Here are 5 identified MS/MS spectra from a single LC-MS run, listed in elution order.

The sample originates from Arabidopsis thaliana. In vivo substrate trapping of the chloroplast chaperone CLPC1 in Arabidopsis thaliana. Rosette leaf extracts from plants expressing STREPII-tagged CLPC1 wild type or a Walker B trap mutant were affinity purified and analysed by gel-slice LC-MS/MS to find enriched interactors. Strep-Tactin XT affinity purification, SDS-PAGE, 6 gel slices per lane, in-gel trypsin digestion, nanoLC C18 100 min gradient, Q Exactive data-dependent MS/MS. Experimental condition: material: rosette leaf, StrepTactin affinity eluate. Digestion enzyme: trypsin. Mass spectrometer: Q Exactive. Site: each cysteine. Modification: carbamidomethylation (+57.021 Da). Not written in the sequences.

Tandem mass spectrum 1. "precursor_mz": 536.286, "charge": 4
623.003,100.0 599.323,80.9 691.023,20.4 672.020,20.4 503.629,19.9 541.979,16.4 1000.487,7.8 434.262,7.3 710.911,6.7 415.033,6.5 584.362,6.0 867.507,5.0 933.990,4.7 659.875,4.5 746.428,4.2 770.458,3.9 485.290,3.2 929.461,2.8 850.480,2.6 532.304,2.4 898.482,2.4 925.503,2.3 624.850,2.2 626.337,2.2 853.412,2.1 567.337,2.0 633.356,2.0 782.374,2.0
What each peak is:
* 485.290 = y4
* 584.362 = y5 +V
* 770.458 = y7 +SV
* 867.507 = y8 +P
* 434.262 = y8 2+
* 503.629 = y14 3+
* 541.979 = y15 3+ +D
* 898.482 = y17 2+ +GD
* 599.323 = y17 3+
* 933.990 = y18 2+ +A
* 623.003 = y18 3+
* 672.020 = y19 3+ +F
* 691.023 = y20 3+ +G
* 567.337 = y5-NH3
* 850.480 = y8-NH3
* 710.911 = y13-NH3 2+
* 746.428 = y14-NH3 2+
* 925.503 = y18-NH3 2+
Candidates, best first:
- AGFAGDDAPRAVFPSVVGRPR (confidence 99%)
Molecular formula: C95H148N30O27
Observed mass: 2141.115 Da

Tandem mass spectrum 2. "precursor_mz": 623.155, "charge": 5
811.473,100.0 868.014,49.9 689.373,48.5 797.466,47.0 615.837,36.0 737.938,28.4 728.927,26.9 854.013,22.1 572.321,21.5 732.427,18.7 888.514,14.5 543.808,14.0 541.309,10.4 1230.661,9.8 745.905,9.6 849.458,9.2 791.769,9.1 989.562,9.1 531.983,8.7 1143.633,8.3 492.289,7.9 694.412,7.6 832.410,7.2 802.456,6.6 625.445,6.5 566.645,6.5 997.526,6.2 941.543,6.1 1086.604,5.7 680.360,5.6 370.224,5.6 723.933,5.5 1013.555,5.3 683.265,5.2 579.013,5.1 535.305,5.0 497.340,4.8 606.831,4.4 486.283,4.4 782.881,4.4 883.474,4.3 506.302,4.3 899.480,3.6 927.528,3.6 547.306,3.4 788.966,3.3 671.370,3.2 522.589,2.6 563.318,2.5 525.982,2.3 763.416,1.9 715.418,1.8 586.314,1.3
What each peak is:
* 547.306 = y5
* 732.427 = y7 +GK
* 888.514 = y9 +GV
* 989.562 = y10 +T
* 1086.604 = y11 +P
* 543.808 = y11 2+
* 1143.633 = y12 +G
* 572.321 = y12 2+
* 1230.661 = y13 +S
* 615.837 = y13 2+
* 689.373 = y14 2+ +F
* 745.905 = y15 2+ +I
* 791.769 = y23 3+
* 694.412 = b13 2+
* 737.938 = b14 2+ +S
* 492.289 = b14 3+
* 811.473 = b15 2+ +F
* 541.309 = b15 3+
* 868.014 = b16 2+ +I
* 579.013 = b16 3+
* 941.543 = b17 2+ +F
* 1013.555 = b19 2+ +SG
* 486.283 = y10-H2O 2+
* 535.305 = y11-NH3 2+
* 563.318 = y12-H2O 2+
* 606.831 = y13-H2O 2+
* 680.360 = y14-H2O 2+
* 728.927 = b14-H2O 2+
* 802.456 = b15-H2O 2+
Candidates, best first:
- ARVGLKNPNRPIASFIFSGPTGVGKSELAK (confidence 90%)
Molecular formula: C140H231N41O39
Observed mass: 3110.739 Da

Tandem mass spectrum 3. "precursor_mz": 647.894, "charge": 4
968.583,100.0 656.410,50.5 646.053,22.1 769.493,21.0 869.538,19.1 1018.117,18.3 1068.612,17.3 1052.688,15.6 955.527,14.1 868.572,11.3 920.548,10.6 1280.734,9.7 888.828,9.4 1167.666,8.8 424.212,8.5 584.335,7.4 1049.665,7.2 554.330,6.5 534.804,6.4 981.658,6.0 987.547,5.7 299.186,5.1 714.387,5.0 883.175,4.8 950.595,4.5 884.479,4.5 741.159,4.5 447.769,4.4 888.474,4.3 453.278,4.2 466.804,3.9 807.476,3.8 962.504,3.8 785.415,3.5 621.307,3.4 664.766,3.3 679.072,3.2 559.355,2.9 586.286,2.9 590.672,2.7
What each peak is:
* 559.355 = y5
* 656.410 = y6 +P
* 769.493 = y7 +L
* 868.572 = y8 +V
* 981.658 = y9 +L
* 1052.688 = y10 +A
* 869.538 = y18 2+
* 968.583 = y20 2+ +PT
* 646.053 = y20 3+
* 1018.117 = y21 2+ +V
* 679.072 = y21 3+
* 554.330 = b6
* 424.212 = b5-NH3
Candidates, best first:
- AAALNIVPTSTGAAKAVALVLPNLKGK (confidence 90%)
Molecular formula: C117H206N32O33
Observed mass: 2587.547 Da

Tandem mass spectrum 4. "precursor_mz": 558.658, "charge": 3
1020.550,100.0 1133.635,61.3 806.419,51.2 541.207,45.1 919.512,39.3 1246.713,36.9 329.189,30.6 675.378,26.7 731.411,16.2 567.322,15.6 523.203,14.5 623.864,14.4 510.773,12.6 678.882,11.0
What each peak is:
* 675.378 = y6
* 806.419 = y7 +M
* 1020.550 = y9 +TL
* 1133.635 = y10 +L
* 567.322 = y10 2+
* 1246.713 = y11 +L
* 623.864 = y11 2+
* 731.411 = y13 2+ +SQ
* 329.189 = y6-H2O 2+
* 678.882 = y12-H2O 2+
Candidates, best first:
- IVSQLLTLMDGLKSR (confidence 99%)
Molecular formula: C73H132N20O22S
Observed mass: 1672.952 Da

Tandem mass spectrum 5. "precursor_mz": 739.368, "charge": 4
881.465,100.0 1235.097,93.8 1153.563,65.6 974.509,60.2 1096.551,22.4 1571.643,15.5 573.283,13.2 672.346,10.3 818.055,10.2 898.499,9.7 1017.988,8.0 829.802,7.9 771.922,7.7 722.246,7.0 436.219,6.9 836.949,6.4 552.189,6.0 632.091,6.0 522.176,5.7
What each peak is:
* 436.219 = y4
* 573.283 = y5 +H
* 672.346 = y6 +V
* 881.465 = y16 2+
* 974.509 = y17 2+ +W
* 1153.563 = y20 2+ +DNE
* 1235.097 = y21 2+ +Y
Candidates, best first:
- LVSWYDNEWGYSSRVVDLIVHMSKA (confidence 90%)
Molecular formula: C135H200N34O39S
Observed mass: 2953.443 Da